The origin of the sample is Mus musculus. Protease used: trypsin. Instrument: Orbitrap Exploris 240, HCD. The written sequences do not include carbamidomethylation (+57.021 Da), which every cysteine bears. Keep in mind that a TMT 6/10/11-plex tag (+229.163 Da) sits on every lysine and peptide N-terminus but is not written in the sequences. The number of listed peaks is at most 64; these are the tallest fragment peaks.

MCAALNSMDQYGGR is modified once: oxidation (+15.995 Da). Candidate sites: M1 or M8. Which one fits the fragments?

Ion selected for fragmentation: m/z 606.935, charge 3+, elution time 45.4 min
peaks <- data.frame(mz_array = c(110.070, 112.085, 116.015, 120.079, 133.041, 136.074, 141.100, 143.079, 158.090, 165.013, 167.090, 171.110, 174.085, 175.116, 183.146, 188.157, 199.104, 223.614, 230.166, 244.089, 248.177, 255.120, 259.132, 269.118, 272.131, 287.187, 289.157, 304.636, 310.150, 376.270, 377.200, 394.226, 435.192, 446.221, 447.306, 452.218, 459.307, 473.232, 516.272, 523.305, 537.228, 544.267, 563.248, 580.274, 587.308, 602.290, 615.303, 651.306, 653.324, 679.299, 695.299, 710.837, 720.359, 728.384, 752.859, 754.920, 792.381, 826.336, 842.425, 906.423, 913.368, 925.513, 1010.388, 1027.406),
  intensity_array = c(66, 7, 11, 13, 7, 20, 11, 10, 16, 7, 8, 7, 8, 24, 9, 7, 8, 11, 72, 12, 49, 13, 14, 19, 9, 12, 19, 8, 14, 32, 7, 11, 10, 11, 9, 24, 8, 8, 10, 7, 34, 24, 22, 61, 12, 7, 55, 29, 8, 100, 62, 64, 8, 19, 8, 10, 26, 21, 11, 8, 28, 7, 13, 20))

M1 bears the modification, and the peptide is M(ox)CAALNSMDQYGGR. Modification at M1 explains b2 at 537.228, b4 at 679.299 and y8 at 913.368; modification at M8 does not.

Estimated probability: 99%
Assignments: immonium R-NH3 112.085, immonium C(cam) 133.041, immonium Y 136.074, AA internal 143.079, y1-NH3 158.090, y1 175.116, intact tag 230.166, DQ internal 244.089, y3-NH3 272.131, y3 289.157, b1 377.200, y4-NH3 435.192, y4 452.218, b2-CH4SO 473.232, b2 537.228, b3-CH4SO 544.267, y5-NH3 563.248, y5 580.274, b4-CH4SO 615.303, a4 651.306, b4 679.299, y6 695.299, b5-CH4SO 728.384, b5 792.381, y7 826.336, b6-CH4SO 842.425, b6 906.423, y8 913.368, y9-NH3 1010.388, y9 1027.406